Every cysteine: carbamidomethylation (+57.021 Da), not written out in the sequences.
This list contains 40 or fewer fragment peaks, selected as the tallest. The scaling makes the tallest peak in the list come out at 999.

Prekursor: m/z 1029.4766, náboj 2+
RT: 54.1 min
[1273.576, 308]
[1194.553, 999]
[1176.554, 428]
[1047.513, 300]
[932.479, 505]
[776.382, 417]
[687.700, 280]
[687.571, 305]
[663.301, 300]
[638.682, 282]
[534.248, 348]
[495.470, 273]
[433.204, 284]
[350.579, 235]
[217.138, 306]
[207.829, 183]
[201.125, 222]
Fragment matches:
- 433.204: y4
- 534.248: y5
- 663.301: y6
- 776.382: y7
- 932.479: y9
- 1047.513: y10
- 1194.553: y11
- 1176.554: y11-H2O
- 217.138: a2
- 201.125: internal-LS
Putative IDs:
  MLSGDFNVFDGVIETNDGK | highly likely
Chemical formula: C89H136N22O32S
Calculated mass: 2056.9412 Da
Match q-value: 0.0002
Protein: Basic membrane protein (ANACAC_00400, B0MA26)
Location: 374-392
Taxon: Anaerostipes caccae

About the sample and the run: The study covers Anaerostipes caccae and Pseudoramibacter alactolyticus. Recorded for this sample: material: cells; time: mid-exponential phase. Protein cleavage by trypsin. Spectra were recorded on Q Exactive using HCD fragmentation.